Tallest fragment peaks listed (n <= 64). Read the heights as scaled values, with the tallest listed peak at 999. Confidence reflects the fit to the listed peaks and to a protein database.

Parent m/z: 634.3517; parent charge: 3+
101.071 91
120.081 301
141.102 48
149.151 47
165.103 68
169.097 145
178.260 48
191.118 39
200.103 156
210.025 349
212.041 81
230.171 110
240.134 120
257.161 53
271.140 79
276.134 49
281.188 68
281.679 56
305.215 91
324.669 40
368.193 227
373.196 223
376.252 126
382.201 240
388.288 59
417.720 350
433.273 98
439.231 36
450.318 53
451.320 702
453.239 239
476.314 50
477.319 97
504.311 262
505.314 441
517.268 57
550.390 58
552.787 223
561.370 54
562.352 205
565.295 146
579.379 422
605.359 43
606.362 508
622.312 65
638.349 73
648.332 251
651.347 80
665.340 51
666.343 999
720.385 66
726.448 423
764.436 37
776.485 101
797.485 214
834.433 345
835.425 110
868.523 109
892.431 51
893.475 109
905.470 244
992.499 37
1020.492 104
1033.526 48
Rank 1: [TMTpro]-MNTLEMTPEVK[TMTpro] 90%
Modified residues: a TMTpro tag on the N-terminus and a TMTpro tag on K11
Formula: C70[13C]14H143N15[15N]4O25S2
Intensity explained: 11%
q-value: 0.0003
Taxon: Mus musculus
Measured neutral mass: 1900.033 Da
Order not fixed by the main ion series: M1-T3, M6-T7, P8-E9
Peak annotations: 305.215 -> whole tag; 451.320 -> y1; 550.390 -> y2; 651.347 -> b3; 764.436 -> b4; 776.485 -> y4; 893.475 -> b5

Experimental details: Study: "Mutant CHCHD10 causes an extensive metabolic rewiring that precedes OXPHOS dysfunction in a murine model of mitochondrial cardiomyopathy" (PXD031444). The biological source of the sample is Mus musculus. Sample conditions: material: heart. Cleaved with trypsin. Mass spectrometer: Orbitrap Fusion Lumos. Fragmentation method: HCD.